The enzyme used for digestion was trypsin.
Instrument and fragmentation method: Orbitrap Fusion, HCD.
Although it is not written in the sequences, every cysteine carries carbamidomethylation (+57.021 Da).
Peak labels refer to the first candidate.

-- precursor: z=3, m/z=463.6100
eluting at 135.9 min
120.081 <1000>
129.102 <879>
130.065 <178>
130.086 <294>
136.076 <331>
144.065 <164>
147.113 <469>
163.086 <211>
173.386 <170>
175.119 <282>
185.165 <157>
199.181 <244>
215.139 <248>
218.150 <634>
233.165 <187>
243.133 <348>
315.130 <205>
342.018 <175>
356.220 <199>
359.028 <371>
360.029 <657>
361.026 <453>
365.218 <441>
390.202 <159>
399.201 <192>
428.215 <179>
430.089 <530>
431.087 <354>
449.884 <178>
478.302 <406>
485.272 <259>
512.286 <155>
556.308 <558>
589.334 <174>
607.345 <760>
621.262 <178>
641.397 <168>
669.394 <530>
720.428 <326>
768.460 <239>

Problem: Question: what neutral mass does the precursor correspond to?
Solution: By the relation M = (m/z − 1.00728) × 3, M is 1387.808 Da.

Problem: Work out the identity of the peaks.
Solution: y1 (147.11), y2 (218.15), y3 (365.22), y4 (478.30), y5 (607.35), y6 (720.43), b4 (485.27), b5 (556.31), b6 (669.39), y1-H2O (129.10), y1-NH3 (130.09), y5-H2O (589.33), a6 (641.40), internal IE-CO (215.14), internal IE (243.13), internal NEA (315.13), internal LIE (356.22), internal EIF (390.20), internal INEA (428.22), immonium F (120.08)

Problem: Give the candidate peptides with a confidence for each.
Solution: KINEALIEIFAK
Assignment confidence: near certain, 99%

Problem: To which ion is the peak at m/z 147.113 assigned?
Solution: Assignment for m/z 147.113: y1, i.e. the last residue (K), charge 1+.